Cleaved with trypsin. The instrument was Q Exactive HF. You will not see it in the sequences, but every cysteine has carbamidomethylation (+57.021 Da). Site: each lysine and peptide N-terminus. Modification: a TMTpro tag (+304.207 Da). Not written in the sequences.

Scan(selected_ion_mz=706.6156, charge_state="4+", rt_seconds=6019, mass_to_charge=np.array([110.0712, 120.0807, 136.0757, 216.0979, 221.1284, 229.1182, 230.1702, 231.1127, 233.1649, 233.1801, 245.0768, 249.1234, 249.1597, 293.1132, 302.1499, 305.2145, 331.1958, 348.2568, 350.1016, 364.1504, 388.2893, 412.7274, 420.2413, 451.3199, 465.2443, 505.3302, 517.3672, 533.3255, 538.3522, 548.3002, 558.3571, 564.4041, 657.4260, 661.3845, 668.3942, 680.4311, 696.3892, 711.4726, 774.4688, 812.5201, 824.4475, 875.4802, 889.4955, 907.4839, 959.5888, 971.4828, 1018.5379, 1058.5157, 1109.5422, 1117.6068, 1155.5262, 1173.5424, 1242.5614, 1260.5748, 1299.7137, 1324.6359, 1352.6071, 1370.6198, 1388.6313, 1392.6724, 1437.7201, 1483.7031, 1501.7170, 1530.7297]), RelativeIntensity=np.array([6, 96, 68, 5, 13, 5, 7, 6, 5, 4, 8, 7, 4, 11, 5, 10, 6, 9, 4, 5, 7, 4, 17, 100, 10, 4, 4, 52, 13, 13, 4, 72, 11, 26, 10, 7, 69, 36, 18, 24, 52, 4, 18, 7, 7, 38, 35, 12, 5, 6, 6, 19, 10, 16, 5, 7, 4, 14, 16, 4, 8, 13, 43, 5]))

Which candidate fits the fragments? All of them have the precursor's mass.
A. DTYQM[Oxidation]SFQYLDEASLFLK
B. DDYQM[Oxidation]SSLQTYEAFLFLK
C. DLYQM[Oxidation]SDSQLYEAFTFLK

DLYQM[Oxidation]SDSQLYEAFTFLK, labeled C. Ion matches (b and y): 5 for A, 6 for B and 15 for C.

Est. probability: 99%
Fragment ions: y_1 = 451.3199; y_2 = 564.4041; y_3 = 711.4726; y_4 = 812.5201; y_5 = 959.5888; b_1 = 420.2413; b_2 = 533.3255; b_3 = 696.3892; b_4 = 824.4475; b_5 = 971.4828; b_6 = 1058.5157; b_7 = 1173.5424; b_8 = 1260.5748; b_9 = 1388.6313; b_10 = 1501.7170; b_5-CH4SO = 907.4839; b_7-CH4SO = 1109.5422; b_7-H2O = 1155.5262; b_8-H2O = 1242.5614; b_9-CH4SO = 1324.6359; b_9-H2O = 1370.6198; b_10-CH4SO = 1437.7201; b_10-H2O = 1483.7031; a_2 = 505.3302; a_3 = 668.3942; internal SQ = 216.0979; internal FT-CO = 221.1284; internal FT-H2O = 231.1127; internal FT = 249.1234; internal YE = 293.1132; internal M[Oxidation]SD = 350.1016; internal YEA = 364.1504; imm(F) = 120.0807; imm(Y) = 136.0757; intact tag = 305.2145